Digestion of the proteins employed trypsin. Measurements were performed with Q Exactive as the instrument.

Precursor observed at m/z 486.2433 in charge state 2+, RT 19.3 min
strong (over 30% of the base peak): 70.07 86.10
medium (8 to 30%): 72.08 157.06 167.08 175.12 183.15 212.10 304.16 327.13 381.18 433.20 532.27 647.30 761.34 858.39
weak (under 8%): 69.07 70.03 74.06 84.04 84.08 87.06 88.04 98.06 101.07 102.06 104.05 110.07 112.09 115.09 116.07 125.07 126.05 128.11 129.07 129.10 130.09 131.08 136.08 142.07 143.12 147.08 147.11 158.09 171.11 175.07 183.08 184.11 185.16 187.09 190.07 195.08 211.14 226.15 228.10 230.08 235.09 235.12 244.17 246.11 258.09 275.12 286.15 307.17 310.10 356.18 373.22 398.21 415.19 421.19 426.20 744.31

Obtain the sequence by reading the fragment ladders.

Precursor at m/z 486.2433 and 2+, hence neutral mass 970.472 Da.

y ladder, starting at 19.018 for water plus a proton, read from the C-terminus:
y1 175.12: +156.10 = R
y2 304.16: +129.04 = E
y3 433.20: +129.04 = E
y4 532.27: +99.07 = V
y5 647.30: +115.03 = D
y6 761.34: +114.04 = N
y7 858.39: +97.05 = P
From: last y ion; to: whole peptide (MH+); difference: 113.09 = L/I

The peptide assignment is LPNDVEER, for which the calculated mass is 970.472 Da. Telling L from I takes more than these masses.

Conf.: 0.99
Peaks accounted for:
70.07 immonium P
72.08 immonium V
84.04 immonium E-H2O
86.10 immonium L/I
87.06 immonium N
88.04 immonium D
102.06 immonium E
112.09 immonium R-NH3
158.09 y_1-NH3
175.12 y_1
183.15 a_2
184.11 int(PN-CO)
211.14 b_2
212.10 int(PN)
230.08 int(ND)
286.15 y_2-H2O
304.16 y_2
327.13 int(PND)
381.18 y_6 2+
415.19 y_3-H2O
421.19 y_7-NH3 2+
426.20 int(PNDV)
433.20 y_3
532.27 y_4
647.30 y_5
744.31 y_6-NH3
761.34 y_6
858.39 y_7